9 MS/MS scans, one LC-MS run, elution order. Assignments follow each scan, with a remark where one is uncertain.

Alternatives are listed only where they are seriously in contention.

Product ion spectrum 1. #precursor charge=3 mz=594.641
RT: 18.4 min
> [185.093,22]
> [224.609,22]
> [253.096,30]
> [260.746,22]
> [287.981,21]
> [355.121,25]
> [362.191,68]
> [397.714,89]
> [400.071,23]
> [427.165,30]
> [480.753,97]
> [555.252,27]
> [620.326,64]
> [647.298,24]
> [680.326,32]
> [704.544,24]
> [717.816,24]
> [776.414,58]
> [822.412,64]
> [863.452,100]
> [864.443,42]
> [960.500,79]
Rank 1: SSHDKPVAPSGVSSLGEK
Confidence: probable, 90%
Next best: none
PTMs: none
Explained peaks: y6 at 620.326, y8 at 776.414, y9 at 863.452, y10 at 960.500, y10++ at 480.753, b5 at 555.252, b8 at 822.412, int(PS) at 185.093, int(HD) at 253.096

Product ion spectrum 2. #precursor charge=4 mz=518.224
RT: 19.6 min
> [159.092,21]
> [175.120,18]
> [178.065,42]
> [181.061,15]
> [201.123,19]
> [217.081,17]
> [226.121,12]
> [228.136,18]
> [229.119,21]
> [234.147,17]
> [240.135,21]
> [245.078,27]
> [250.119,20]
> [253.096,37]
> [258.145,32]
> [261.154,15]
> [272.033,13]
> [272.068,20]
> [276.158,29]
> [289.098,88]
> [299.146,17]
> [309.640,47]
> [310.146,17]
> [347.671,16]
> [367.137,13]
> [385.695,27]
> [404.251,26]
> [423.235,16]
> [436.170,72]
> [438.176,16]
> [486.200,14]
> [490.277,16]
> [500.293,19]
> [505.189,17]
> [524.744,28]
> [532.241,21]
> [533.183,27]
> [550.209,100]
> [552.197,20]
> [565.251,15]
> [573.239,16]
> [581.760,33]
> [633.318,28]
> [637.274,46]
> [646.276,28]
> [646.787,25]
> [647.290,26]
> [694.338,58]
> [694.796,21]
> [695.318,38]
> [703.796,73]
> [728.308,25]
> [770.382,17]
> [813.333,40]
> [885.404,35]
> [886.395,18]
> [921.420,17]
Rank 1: C[+57.0215]QFNIDENYDHNDKEK picked at isotope +1
Confidence: secure, 99%
Next best: none
PTMs: carbamidomethylation on C1
Explained peaks: y2 at 276.158, y3 at 404.251, y5 at 633.318, y6 at 770.382, y6++ at 385.695, y7 at 885.404, y8++ at 524.744, y9++ at 581.760, y10++ at 646.276, y11++ at 703.796, b2 at 289.098, b3 at 436.170, b4 at 550.209, y2-H2O at 258.145, y9-NH3++ at 573.239, y10-H2O++ at 637.274, y11-H2O++ at 694.796, b2-NH3 at 272.068, b4-NH3 at 533.183, int(ID-CO) at 201.123, int(DE-CO) at 217.081, int(NI) at 228.136, int(ID) at 229.119, int(DE) at 245.078, int(DH) at 253.096, int(DHN) at 367.137

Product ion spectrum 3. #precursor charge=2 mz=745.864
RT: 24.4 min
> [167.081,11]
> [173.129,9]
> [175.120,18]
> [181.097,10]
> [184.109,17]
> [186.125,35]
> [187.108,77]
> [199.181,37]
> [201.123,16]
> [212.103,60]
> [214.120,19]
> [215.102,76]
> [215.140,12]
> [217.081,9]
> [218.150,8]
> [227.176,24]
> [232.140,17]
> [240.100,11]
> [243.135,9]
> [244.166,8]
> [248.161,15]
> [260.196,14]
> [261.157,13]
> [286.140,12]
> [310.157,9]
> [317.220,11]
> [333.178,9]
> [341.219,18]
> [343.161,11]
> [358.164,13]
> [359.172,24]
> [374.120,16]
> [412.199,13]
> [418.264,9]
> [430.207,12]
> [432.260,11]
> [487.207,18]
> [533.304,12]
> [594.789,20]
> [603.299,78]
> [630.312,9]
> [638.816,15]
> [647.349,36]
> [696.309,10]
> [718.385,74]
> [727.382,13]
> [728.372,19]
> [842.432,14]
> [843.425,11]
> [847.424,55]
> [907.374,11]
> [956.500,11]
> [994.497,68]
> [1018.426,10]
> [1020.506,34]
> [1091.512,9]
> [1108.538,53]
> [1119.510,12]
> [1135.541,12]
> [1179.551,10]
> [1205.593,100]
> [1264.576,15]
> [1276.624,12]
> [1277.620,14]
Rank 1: DVAPNFEANTTVGR
Confidence: secure, 99%
Next best: none
PTMs: none
Explained peaks: y1 at 175.120, y2 at 232.140, y4 at 432.260, y5 at 533.304, y6 at 647.349, y7 at 718.385, y8 at 847.424, y9 at 994.497, y10 at 1108.538, y11 at 1205.593, y11++ at 603.299, y12 at 1276.624, y12++ at 638.816, b2 at 215.102, b3 at 286.140, y10-NH3 at 1091.512, y11-NH3++ at 594.789, a2 at 187.108, int(TV-CO) at 173.129, int(PN-CO) at 184.109, int(TV) at 201.123, int(PN) at 212.103, int(PNF) at 359.172, int(APNF) at 430.207, y12 M+1 at 1277.620

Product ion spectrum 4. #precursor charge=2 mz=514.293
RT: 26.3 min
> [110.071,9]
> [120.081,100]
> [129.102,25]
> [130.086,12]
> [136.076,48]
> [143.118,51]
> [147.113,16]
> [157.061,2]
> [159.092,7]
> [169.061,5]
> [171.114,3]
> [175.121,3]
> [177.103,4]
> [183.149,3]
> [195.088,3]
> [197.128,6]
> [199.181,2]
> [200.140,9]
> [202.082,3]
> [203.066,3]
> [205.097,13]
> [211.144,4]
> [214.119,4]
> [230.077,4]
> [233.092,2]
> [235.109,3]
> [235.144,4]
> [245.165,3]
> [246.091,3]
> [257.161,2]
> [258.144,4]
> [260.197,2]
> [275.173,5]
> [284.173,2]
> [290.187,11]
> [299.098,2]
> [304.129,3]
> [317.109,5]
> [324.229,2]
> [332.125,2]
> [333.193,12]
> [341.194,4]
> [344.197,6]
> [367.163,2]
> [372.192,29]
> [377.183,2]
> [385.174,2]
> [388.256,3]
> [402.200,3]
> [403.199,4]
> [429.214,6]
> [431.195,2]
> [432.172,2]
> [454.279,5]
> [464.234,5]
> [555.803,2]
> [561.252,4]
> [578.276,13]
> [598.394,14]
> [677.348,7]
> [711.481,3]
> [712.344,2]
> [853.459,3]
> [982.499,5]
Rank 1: SN[+0.9840]NLPLIQK
Confidence: favoured, 70%
Next best: SNN[+0.9840]LPLIQK (outside chance, 20%)
Explained peaks for the leading candidate: y1 at 147.113, y2 at 275.173, y3 at 388.256, y5 at 598.394, y6 at 711.481, b2 at 203.066, b3 at 317.109, y1-H2O at 129.102, y1-NH3 at 130.086, y2-H2O at 257.161, y2-NH3 at 258.144, b3-H2O at 299.098

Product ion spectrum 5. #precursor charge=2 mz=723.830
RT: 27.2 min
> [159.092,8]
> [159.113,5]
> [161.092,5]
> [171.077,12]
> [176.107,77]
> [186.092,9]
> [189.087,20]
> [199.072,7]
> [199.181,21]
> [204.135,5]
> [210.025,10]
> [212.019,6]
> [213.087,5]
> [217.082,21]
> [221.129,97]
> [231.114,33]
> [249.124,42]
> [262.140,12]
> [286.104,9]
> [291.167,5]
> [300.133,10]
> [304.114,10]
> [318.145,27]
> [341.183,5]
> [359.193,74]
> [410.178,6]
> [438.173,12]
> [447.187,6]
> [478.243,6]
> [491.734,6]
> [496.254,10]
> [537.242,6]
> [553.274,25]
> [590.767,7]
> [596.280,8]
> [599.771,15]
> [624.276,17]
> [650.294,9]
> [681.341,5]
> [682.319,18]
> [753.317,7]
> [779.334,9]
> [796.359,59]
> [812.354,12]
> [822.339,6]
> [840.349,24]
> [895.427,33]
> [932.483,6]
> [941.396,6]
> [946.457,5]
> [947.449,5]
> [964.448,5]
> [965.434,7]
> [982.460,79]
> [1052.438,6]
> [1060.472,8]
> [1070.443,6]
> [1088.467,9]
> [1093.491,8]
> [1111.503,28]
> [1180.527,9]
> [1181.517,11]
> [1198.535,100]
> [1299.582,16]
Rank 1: FTSESVNEGHPDK
Confidence: secure, 99%
Next best: none
PTMs: none
Explained peaks: y2 at 262.140, y3 at 359.193, y4 at 496.254, y5 at 553.274, y6 at 682.319, y7 at 796.359, y8 at 895.427, y9 at 982.460, y9++ at 491.734, y10 at 1111.503, y11 at 1198.535, y11++ at 599.771, y12 at 1299.582, y12++ at 650.294, b2 at 249.124, b10 at 1088.467, y3-H2O at 341.183, y4-H2O at 478.243, y7-NH3 at 779.334, y9-H2O at 964.448, y9-NH3 at 965.434, y10-H2O at 1093.491, y11-H2O at 1180.527, y11-NH3 at 1181.517, y11-H2O++ at 590.767, b2-H2O at 231.114, b3-H2O at 318.145, b4-H2O at 447.187, a2 at 221.129, a10 at 1060.472, int(TS-CO) at 161.092, int(TS-H2O) at 171.077, int(TS) at 189.087, int(SE-H2O) at 199.072, int(PD) at 213.087, int(SE) at 217.082, int(SES-H2O) at 286.104, int(SES) at 304.114, int(NEGH) at 438.173

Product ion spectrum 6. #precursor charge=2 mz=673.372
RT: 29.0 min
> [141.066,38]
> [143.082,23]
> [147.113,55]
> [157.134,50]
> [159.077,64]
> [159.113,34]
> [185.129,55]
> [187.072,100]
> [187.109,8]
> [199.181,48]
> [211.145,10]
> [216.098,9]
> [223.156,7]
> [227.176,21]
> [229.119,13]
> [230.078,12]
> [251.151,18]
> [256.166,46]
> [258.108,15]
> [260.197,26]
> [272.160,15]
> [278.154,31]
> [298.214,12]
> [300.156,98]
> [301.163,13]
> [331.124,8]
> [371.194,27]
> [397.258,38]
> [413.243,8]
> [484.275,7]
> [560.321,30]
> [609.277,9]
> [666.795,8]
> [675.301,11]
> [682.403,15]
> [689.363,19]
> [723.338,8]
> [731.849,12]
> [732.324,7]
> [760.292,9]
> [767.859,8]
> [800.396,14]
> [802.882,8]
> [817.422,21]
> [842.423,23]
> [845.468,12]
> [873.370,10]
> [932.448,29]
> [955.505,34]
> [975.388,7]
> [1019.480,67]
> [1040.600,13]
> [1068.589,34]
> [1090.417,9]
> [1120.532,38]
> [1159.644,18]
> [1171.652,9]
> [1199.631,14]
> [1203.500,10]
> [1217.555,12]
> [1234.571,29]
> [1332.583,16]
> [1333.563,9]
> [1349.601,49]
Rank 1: SVGVMRPDLIMK
Confidence: uncertain, 50%
Next best: none
Explained peaks: y1 at 147.113, y2 at 278.154, y10 at 1159.644, b2 at 187.109, b8 at 842.423, b9 at 955.505, b10 at 1068.589, b11 at 1199.631, a2 at 159.113, a10 at 1040.600

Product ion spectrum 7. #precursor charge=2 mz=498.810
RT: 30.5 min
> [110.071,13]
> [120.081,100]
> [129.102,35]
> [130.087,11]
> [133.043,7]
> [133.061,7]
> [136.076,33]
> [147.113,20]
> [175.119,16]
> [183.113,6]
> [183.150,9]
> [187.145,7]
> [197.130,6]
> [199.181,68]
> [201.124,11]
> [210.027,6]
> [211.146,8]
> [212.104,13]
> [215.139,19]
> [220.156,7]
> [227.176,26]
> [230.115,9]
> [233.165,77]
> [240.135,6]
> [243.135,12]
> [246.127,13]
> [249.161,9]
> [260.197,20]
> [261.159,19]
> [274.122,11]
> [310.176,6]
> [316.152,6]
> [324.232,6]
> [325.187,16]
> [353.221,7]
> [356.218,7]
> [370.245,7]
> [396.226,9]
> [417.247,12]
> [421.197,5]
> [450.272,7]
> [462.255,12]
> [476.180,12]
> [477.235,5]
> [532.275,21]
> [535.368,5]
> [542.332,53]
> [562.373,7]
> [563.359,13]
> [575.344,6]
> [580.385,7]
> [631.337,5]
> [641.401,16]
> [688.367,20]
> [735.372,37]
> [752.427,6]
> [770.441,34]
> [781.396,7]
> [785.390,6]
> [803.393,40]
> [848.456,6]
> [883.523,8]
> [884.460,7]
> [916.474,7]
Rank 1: LLEVPNLAK
Confidence: secure, 99%
Next best: none
PTMs: none
Explained peaks: y1 at 147.113, y5 at 542.332, y6 at 641.401, y7 at 770.441, y8 at 883.523, b2 at 227.176, b3 at 356.218, y1-H2O at 129.102, y1-NH3 at 130.087, y2-NH3 at 201.124, y7-H2O at 752.427, a2 at 199.181, int(PNL) at 325.187, int(PNLA) at 396.226

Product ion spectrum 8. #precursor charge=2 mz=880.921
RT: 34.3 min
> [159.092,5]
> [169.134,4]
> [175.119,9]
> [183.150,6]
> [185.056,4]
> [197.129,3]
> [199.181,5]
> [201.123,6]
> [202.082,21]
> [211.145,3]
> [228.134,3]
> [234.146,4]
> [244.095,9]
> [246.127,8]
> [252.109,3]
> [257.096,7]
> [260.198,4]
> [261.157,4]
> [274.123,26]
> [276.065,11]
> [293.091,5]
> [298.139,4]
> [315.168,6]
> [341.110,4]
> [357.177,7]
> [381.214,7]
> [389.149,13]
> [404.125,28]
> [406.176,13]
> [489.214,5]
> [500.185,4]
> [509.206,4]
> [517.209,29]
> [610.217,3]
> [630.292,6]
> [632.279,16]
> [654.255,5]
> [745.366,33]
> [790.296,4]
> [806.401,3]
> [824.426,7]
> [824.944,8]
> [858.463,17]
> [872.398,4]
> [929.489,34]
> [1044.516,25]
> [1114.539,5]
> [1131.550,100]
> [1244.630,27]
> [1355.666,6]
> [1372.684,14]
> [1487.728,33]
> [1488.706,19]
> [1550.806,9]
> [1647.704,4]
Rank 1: IC[+57.0215]DQISDAILD[-18.0106]SC[+57.0215]LR
Confidence: uncertain, 55%
Next best: IC[+57.0215]DQISDAILDS[-18.0106]C[+57.0215]LR (outside chance, 35%)
Explained peaks for the leading candidate: y1 at 175.119, y5 at 632.279, y6 at 745.366, y8 at 929.489, y9 at 1044.516, y10 at 1131.550, y11 at 1244.630, y12 at 1372.684, y13 at 1487.728, b2 at 274.123, b3 at 389.149, b4 at 517.209, b5 at 630.292, y12-NH3 at 1355.666, b4-NH3 at 500.185, a2 at 246.127, a4 at 489.214, int(D[-18.0106]S) at 185.056, int(IS) at 201.123, int(DQ) at 244.095, int(C[+57.0215]D) at 276.065, int(LD[-18.0106]S) at 298.139, int(DQI) at 357.177, int(C[+57.0215]DQ) at 404.125

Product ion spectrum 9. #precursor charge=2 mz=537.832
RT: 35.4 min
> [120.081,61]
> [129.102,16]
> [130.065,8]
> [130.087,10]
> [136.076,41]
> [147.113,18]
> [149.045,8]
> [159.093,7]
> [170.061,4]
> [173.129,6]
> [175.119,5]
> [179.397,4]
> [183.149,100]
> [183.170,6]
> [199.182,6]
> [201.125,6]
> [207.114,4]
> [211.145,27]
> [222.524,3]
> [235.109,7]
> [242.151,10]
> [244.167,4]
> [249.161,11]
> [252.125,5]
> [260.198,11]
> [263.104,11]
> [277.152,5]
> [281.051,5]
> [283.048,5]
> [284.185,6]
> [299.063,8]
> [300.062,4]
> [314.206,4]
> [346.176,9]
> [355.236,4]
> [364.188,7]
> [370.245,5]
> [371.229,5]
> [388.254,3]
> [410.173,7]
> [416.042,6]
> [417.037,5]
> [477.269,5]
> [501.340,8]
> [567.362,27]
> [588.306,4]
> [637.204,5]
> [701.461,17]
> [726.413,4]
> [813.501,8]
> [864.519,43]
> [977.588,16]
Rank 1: PIYSLLQIK
Confidence: secure, 99%
Next best: none
PTMs: none
Explained peaks: y1 at 147.113, y2 at 260.198, y3 at 388.254, y4 at 501.340, y6 at 701.461, y7 at 864.519, b2 at 211.145, y1-H2O at 129.102, y1-NH3 at 130.087, y3-H2O at 370.245, y3-NH3 at 371.229, a2 at 183.149, int(SL-CO) at 173.129, int(SL) at 201.125, int(LQ) at 242.151, int(SLL) at 314.206, int(IYS-H2O) at 346.176, int(LLQ) at 355.236, int(IYS) at 364.188, int(IYSL) at 477.269, Y immonium at 136.076

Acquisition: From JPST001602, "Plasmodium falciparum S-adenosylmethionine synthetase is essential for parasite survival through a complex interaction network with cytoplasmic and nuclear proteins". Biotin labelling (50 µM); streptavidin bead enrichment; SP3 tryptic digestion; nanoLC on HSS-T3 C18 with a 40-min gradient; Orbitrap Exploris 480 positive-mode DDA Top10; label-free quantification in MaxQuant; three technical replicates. The sample: organism: Plasmodium falciparum; strain: NF54; extract: streptavidin pull-down of biotinylated proteins; method: nanoLC-MS/MS Orbitrap Exploris 480 DDA positive mode. The peptides come from proteins digested with trypsin. The fragmentation method was HCD.